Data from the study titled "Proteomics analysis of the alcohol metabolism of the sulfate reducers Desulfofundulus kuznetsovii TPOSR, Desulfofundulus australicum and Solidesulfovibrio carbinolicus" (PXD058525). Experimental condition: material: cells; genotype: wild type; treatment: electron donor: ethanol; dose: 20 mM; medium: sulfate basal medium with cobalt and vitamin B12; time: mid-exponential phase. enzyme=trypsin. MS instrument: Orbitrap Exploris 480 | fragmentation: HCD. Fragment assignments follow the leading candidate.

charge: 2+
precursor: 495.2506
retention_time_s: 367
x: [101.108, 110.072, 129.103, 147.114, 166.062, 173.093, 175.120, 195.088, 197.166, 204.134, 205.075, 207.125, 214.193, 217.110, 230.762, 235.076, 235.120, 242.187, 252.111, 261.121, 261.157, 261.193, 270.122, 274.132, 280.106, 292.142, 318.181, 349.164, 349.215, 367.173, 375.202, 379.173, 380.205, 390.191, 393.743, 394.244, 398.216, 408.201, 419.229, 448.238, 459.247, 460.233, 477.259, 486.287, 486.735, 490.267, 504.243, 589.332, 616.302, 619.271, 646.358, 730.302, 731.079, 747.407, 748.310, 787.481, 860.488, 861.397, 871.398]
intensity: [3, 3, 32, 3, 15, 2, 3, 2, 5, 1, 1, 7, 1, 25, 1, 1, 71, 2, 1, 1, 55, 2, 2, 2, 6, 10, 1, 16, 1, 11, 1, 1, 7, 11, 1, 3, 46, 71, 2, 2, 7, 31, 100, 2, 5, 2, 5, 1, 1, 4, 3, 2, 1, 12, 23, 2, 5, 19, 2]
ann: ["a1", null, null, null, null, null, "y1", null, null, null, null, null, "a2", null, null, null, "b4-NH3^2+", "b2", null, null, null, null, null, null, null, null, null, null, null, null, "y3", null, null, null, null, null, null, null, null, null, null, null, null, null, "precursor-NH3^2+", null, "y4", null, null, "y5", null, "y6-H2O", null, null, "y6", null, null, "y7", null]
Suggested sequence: KIEDEAER - confident, 99%
Explained intensity: 21%
Order not fixed by the main ion series: A6-E7
Further peaks fit a co-eluting peptide: KITGVATGGGK/2 at m/z 494.80, with 147.11 (y1); 204.13 (y2); 261.16 (y3); 318.18 (y4); 419.23 (y5); 490.27 (y6); 589.33 (y7); 646.36 (y8); 747.41 (y9); 860.49 (y10)